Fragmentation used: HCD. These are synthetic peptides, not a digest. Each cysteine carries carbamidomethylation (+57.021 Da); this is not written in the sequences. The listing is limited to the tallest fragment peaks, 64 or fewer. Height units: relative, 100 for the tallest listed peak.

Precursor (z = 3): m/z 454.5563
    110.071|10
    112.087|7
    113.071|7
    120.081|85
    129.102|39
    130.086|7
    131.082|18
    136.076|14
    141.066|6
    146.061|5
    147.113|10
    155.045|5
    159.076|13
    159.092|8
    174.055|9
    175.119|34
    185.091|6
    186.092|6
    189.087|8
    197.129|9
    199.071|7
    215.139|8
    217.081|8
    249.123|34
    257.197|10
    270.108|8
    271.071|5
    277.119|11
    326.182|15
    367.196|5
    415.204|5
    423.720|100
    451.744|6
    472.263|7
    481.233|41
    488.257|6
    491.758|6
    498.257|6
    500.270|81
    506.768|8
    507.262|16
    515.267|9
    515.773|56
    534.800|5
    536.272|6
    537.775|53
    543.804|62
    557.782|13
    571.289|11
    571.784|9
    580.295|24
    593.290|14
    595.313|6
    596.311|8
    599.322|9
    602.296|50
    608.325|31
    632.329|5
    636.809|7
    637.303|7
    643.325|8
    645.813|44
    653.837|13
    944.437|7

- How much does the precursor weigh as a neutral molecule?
  It comes to 1360.647 Da, via (m/z − 1.00728) × 3.

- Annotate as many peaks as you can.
  175.12 [y1 +R]; 423.72 [y6²⁺]; 481.23 [y7²⁺ +D]; 537.78 [y8²⁺ +I]; 602.30 [y9²⁺ +E]; 645.81 [y10²⁺ +S]; 159.08 [b2 +AS]; 515.27 [y4-NH3]; 643.33 [y5-NH3]; 415.20 [y6-NH3²⁺]; 944.44 [y7-NH3]; 593.29 [y9-H2O²⁺]; 636.81 [y10-H2O²⁺]; 637.30 [y10-NH3²⁺]; 141.07 [b2-H2O]; 270.11 [b3-H2O]; 131.08 [a2]; 112.09 [imm. R-NH3]; 159.09 [imm. W]

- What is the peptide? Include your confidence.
  ASEIDWQNSRR
ID confidence: secure, 99%

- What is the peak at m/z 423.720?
  m/z 423.720 is identified as y6²⁺, representing the last 6 residues (WQNSRR), charge 2+.

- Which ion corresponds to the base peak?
  m/z 423.720 is y6²⁺: the last 6 residues (WQNSRR), charge 2+.